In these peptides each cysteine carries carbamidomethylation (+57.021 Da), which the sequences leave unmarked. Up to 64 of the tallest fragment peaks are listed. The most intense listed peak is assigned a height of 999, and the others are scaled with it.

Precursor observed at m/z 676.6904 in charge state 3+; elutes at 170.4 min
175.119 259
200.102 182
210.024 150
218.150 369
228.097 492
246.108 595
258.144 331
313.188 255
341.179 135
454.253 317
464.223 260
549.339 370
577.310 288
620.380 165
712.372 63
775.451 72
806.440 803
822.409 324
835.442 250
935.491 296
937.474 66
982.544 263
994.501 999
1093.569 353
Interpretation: SGTLPTHQIVGMGEAFAIAK
Conf.: 99%
Mass error: -0.8 ppm
Intensity explained: 75%
Cleavages seen: 10 of 19
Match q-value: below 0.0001
Protein: Cysteine desulfurase IscS (iscS, Q88PK8)
Residues: 241-260
Taxon: Pseudomonas putida
Stretches of unproven order: S1-T3, P5-Q8, G13-E14, F16-I18, A19-K20
Fragment annotation:
| m/z | ion |
|---|---|
| 218.150 | y2 |
| 228.097 | b3-H2O |
| 246.108 | b3 |
| 341.179 | b4-H2O |
| 464.223 | PTHQ internal |
| 549.339 | y5 |
| 577.310 | PTHQI internal |
| 620.380 | y6 |
| 806.440 | y8 |
| 822.409 | b8 |
| 835.442 | y16^2 |
| 935.491 | b9 |
| 937.474 | y9 |
| 994.501 | y10 |
| 1093.569 | y11 |

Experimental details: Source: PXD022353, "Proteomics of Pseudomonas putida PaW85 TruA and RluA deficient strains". Source species: Pseudomonas putida KT2440. Sample details: strain: PaW85 (KT2440 isogenic); material: whole cells; genotype: rluA deletion; medium: M9 glucose + casamino acids; time: mid-log phase. The proteins had been digested by trypsin. Recorded on LTQ Orbitrap XL.